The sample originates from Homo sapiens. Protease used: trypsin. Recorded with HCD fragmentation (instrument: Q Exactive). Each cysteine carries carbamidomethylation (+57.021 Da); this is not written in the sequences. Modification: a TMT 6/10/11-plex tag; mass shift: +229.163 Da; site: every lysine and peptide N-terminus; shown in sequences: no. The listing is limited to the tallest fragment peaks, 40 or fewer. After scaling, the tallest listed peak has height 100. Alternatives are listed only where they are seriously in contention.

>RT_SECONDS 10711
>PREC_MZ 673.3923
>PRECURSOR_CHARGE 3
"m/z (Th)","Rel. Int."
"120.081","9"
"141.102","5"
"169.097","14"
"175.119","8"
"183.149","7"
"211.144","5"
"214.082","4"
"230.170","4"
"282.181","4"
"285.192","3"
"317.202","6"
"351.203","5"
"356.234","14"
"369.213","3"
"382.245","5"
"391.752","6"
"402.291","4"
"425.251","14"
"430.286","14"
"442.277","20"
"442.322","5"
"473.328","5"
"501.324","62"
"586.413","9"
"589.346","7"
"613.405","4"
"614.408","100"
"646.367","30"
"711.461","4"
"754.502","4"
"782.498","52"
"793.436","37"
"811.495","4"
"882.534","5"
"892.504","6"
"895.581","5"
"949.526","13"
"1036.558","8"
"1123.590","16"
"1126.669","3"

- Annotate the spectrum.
  y(1) 175.119; y(4) 442.277; y(5) 589.346; y(6) 646.367; y(7) 793.436; y(8) 892.504; y(9) 949.526; y(10) 1036.558; y(11) 1123.590; b(1) 317.202; b(2) 430.286; b(3) 501.324; b(4) 614.408; b(5) 711.461; b(6) 782.498; b(7) 895.581; b(10) 1126.669; y(4)-NH3 425.251; a(2) 402.291; a(3) 473.328; a(4) 586.413; a(6) 754.502; int PA-CO 141.102; int PA 169.097; int IP-CO 183.149; int IP 211.144; int AIP 282.181; int PAIS 369.213; imm. F 120.081; cleaved tag 230.170

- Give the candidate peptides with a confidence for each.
  SIAIPAISSGVFGFPLGR
Posterior probability: 99%

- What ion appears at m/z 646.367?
  The ion y(6) gives the peak at m/z 646.367; it corresponds to the last 6 residues (GFPLGR), charge 1+.

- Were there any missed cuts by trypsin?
  No site was missed.

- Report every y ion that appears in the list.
  y1, y4, y5, y6, y7, y8, y9, y10 and y11.

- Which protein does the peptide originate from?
  Protein mono-ADP-ribosyltransferase PARP14 (PARP14, Q460N5), residues 915 to 932.